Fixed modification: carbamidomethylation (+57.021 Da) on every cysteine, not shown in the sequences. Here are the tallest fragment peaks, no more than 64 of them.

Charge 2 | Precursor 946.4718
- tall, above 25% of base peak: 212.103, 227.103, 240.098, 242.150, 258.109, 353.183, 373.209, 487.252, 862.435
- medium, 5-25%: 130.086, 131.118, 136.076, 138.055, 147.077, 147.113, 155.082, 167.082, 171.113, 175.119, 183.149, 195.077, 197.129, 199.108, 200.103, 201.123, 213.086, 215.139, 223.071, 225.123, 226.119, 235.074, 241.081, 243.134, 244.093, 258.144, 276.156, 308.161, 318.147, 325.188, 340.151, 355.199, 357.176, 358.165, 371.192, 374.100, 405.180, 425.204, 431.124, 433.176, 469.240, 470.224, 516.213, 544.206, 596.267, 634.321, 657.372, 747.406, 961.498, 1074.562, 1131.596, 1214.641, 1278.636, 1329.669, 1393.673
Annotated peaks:
147.113: y1
276.156: y2
373.209: y3
487.252: y4
634.321: y5
747.406: y6
862.435: y7
961.498: y8
1131.596: y10
1278.636: y11
1393.673: y12
258.109: b2
371.192: b3
130.086: y1-NH3
258.144: y2-H2O
355.199: y3-H2O
469.240: y4-H2O
470.224: y4-NH3
1214.641: y11-CH4SO
1329.669: y12-CH4SO
240.098: b2-H2O
241.081: b2-NH3
353.183: b3-H2O
596.267: b5-H2O
171.113: internal GL
199.108: internal PE-CO
212.103: internal NP
227.103: internal PE
242.150: internal QL
244.093: internal QD
318.147: internal M(ox)GL
357.176: internal LQD
433.176: internal DM(ox)GL
Putative peptide: EQLQDM(ox)GLVDLFNPEK [secure]
Monoisotopic mass: 1890.9033 Da; Mass error: +13.6 ppm; Share of listed intensity explained: 71%; Backbone bonds with an ion: 13 of 15; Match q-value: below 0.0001; Protein match: Serpin family C member 1 (SERPINC1, A0ABI7WBG2); Position in protein: 410-425; Organism: Felis catus; Precursor neutral mass: 1890.929 Da; Residues whose order the peaks leave open: E1-Q2, G7-L8

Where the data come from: Sample origin: Felis catus. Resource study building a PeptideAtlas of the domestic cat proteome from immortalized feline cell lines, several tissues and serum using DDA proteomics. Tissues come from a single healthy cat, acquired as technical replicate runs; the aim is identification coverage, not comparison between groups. Experimental condition: material: brain tissue; health: healthy. Proteins were proteolysed with trypsin. For these measurements the instrument was Q Exactive HF and fragmentation was done by HCD.